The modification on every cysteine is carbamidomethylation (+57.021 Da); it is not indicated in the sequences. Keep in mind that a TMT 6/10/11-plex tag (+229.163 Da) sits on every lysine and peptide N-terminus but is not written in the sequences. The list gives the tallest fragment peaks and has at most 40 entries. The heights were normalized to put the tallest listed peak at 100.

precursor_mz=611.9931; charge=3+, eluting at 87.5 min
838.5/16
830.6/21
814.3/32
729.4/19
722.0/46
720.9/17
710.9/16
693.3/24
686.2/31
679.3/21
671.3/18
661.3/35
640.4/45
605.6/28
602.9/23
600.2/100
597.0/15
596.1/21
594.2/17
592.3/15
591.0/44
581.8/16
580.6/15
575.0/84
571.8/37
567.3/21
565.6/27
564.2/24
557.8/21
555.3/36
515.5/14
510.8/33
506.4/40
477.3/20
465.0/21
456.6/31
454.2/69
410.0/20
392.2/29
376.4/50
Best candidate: GHVLSLALQMYGCR
Confidence: 99%
Modifications: only the fixed ones
Calculated monoisotopic mass: 1832.9592 Da
Backbone bonds with an ion: 7 of 13
Taxon: Homo sapiens
Fragment ions:
- y3, 392.2
- b7++, 454.2
- b8++, 510.8
- y4, 555.3
- b9++, 575.0
- y10++, 600.2
- b10++, 640.4
- y5, 686.2
- b11++, 722.0
- y6, 814.3
- b13++, 830.6

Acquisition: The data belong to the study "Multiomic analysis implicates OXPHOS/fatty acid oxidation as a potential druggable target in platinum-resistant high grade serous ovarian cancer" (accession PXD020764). The sample analysed here came from Homo sapiens. Sample conditions: material: cells; health: high grade serous ovarian cancer; extract: acetyl-lysine peptide enrichment (acetylome); multiplexed conditions: cell line pairs (platinum-sensitive and resistant), carboplatin 8 h, 24 h or vehicle, plus bridge channel. Digestion: trypsin. MS/MS on Orbitrap Fusion, fragmentation by CID. Expect fragment mass errors of up to 0.5 m/z.